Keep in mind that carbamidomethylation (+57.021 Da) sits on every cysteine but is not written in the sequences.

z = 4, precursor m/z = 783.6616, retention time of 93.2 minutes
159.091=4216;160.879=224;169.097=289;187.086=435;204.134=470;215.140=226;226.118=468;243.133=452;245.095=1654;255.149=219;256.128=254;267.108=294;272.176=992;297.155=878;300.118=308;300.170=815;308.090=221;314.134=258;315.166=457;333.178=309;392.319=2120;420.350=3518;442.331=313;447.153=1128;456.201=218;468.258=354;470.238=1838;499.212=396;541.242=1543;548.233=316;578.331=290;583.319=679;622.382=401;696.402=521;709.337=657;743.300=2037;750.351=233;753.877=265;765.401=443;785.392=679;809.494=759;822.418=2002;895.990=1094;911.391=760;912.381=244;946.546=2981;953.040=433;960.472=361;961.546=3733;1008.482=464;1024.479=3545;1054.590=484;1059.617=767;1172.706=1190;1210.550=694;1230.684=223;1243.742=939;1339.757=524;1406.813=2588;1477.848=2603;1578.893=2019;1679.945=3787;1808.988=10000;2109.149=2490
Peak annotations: 159.091 (W immonium), 169.097 (internal AP), 204.134 (y2), 215.140 (internal IE-CO), 226.118 (internal PQ), 243.133 (internal IE), 245.095 (internal PM[Oxidation]), 267.108 (internal HE), 272.176 (internal LW-CO), 297.155 (internal PQA), 300.118 (b3), 300.170 (internal LW), 315.166 (y3-H2O), 333.178 (y3), 447.153 (b4), 468.258 (internal PALW), 470.238 (y4), 541.242 (internal PM[Oxidation]PQA), 578.331 (internal PQAPAL), 583.319 (y5), 622.382 (y11^2+), 696.402 (y6), 743.300 (b7), 809.494 (y7), 895.990 (y16-H2O^2+), 911.391 (b9), 946.546 (y8), 953.040 (y17-NH3^2+), 960.472 (b10-CH4SO), 961.546 (y17^2+), 1024.479 (b10), 1054.590 (y18^2+), 1059.617 (y9), 1172.706 (y10), 1210.550 (b11), 1230.684 (y22^2+), 1243.742 (y11), 1406.813 (y12), 1477.848 (y13), 1578.893 (y14), 1679.945 (y15), 1808.988 (y16)
Top hit: SDPM[Oxidation]PQAPALWIETTAYALLHLLLHEGK
Confidence in the match: 95%
Modifications: oxidation on M4 | Formula: C144H223N35O41S | Calculated monoisotopic mass: 3130.6161 Da | Precursor mass error: +0.4 ppm | Backbone bonds with an ion: 22 of 27 | Precursor neutral mass: 3130.617 Da | Cleavage: one end was not made by the enzyme

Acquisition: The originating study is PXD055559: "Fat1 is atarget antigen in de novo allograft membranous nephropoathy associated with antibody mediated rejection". Species of origin: Homo sapiens. Experimental condition: material: kidney allograft glomeruli (laser-microdissected, FFPE). The peptides result from digestion with trypsin. Measurements were performed with Q Exactive as the instrument.